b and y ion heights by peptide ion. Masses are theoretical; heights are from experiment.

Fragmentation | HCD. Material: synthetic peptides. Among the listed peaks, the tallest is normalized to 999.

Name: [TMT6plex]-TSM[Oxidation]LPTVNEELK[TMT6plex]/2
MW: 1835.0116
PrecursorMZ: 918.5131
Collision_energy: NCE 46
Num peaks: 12
331.218 430 b1
376.276 490 y1
418.250 999 b2
489.360 280 y2
565.285 160 b3
618.402 140 y3
678.369 50 b4
747.445 70 y4
861.488 80 y5
960.556 60 y6
1061.604 20 y7
1158.657 50 y8

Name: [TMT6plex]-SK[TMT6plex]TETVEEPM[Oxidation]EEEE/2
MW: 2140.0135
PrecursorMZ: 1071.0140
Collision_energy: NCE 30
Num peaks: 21
148.060 60 y1
277.103 30 y2
317.202 40 b1
535.188 50 y4
617.358 360 b7^2
674.460 80 b2
681.879 979 b8^2
730.406 360 b9^2
775.508 60 b3
779.276 999 y6
803.924 300 b10^2
868.445 430 b11^2
904.550 160 b4
908.319 60 y7
932.966 440 b12^2
997.487 440 b13^2
1005.598 160 b5
1037.362 20 y8
1104.667 270 b6
1233.709 370 b7
1362.752 819 b8

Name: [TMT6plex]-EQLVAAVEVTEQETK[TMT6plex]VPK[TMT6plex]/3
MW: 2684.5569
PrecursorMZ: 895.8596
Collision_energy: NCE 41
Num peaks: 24
359.213 330 b1
376.276 170 y1
465.331 30 y4^2
473.328 999 y2
487.271 559 b2
515.855 80 y5^2
580.376 40 y6^2
600.355 509 b3
644.405 60 y7^2
699.424 420 b4
708.927 20 y8^2
759.451 30 y9^2
770.461 350 b5
808.985 20 y10^2
841.498 330 b6
929.655 30 y4
940.567 120 b7
1030.703 40 y5
1043.612 20 y15^2
1057.591 20 b15^2
1069.609 130 b8
1159.745 20 y6
1168.677 30 b9
1287.804 10 y7

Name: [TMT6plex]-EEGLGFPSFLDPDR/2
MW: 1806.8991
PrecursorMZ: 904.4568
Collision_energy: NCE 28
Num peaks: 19
175.119 170 y1
359.213 60 b1
387.199 999 y3
488.255 70 b2
502.226 20 y4
545.277 30 b3
615.310 10 y5
658.361 60 b4
715.382 40 b5
862.451 160 b6
946.463 80 y8
1093.531 10 y9
1150.553 40 y10
1193.604 20 b9
1306.688 20 b10
1320.658 40 y12
1421.715 430 b11
1449.701 20 y13
1633.795 40 b13